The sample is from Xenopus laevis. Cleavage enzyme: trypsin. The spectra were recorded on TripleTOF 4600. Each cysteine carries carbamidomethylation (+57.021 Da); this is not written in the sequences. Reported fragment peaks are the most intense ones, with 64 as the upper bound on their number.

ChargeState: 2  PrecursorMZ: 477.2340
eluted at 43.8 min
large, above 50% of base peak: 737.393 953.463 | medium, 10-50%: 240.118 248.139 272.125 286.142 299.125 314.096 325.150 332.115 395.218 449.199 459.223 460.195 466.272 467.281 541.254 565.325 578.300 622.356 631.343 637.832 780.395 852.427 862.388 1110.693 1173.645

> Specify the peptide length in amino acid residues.
Length: 9 residues.

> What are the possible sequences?
TDDGVAFTK, 0.99

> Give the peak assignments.
272.125 [DGV internal] | 314.096 [b3-H2O] | 332.115 [b3] | 466.272 [y4] | 565.325 [y5] | 622.356 [y6] | 737.393 [y7] | 852.427 [y8]

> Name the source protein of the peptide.
Fructose-bisphosphate aldolase (aldoa.L, Q3KPP7), residues 88 to 96; it is shared, with other genes numbering 3.

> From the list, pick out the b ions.
b3.